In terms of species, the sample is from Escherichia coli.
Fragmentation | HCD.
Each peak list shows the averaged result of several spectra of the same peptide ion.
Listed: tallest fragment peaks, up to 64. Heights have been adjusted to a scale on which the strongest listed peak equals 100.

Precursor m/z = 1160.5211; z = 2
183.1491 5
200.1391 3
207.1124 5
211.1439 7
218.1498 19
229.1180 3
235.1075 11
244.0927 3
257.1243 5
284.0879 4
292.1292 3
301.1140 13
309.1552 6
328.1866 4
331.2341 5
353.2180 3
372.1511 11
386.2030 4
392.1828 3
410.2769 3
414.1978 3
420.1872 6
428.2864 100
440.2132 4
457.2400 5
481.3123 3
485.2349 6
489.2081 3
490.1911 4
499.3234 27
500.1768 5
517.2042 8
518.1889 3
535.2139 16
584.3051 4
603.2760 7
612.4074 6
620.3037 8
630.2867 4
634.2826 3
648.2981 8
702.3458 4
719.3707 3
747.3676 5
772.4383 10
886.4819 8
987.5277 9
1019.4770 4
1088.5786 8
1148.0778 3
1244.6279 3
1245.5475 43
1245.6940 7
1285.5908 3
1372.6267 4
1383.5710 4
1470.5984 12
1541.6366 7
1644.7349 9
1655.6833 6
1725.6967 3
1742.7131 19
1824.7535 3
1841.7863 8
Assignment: YAGQDIVSNASCTT(+79.97)NCLAPLAK
Reliability: weak, 45%
Lower-ranked matches: YAGQDIVSNASCT(+79.97)TNCLAPLAK [very weak, 35%]; YAGQDIVSNAS(+79.97)CTTNCLAPLAK [very weak, 15%]
Positional isomers that this scan does not fully resolve.
Protein match: Glyceraldehyde-3-phosphate dehydrogenase A (gapA, P0A9B2) | Location: 139-160 | Species: Escherichia coli
Peak labels, taking the likeliest candidate:
183.1491 5 PL-CO internal
200.1391 3 y2-H2O
207.1124 5 a2
211.1439 7 PL internal
218.1498 19 y2
229.1180 3 DI internal
235.1075 11 b2
244.0927 3 QD internal
257.1243 5 AGQ internal
284.0879 4 ?
292.1292 3 b3
301.1140 13 GQD internal
309.1552 6 ?
328.1866 4 DIV internal
331.2341 5 y3
353.2180 3 APLA internal
372.1511 11 AGQD internal
386.2030 4 ?
392.1828 3 ?
410.2769 3 y4-H2O
414.1978 3 GQDI internal
420.1872 6 b4
428.2864 100 y4
440.2132 4 ?
457.2400 5 ?
481.3123 3 ?
485.2349 6 ?
489.2081 3 ?
490.1911 4 ?
499.3234 27 y5
500.1768 5 ?
517.2042 8 b5-H2O
518.1889 3 b5-NH3
535.2139 16 b5
584.3051 4 ?
603.2760 7 ?
612.4074 6 y6
620.3037 8 a6
630.2867 4 b6-H2O
634.2826 3 ?
648.2981 8 b6
702.3458 4 ?
719.3707 3 a7
747.3676 5 b7
772.4383 10 ?
886.4819 8 ?
987.5277 9 ?
1019.4770 4 b10
1088.5786 8 ?
1148.0778 3 ?
1244.6279 3 ?
1245.5475 43 ?
1245.6940 7 ?
1285.5908 3 ?
1372.6267 4 ?
1383.5710 4 ?
1470.5984 12 ?
1541.6366 7 ?
1644.7349 9 ?
1655.6833 6 ?
1725.6967 3 ?
1742.7131 19 ?
1824.7535 3 ?
1841.7863 8 ?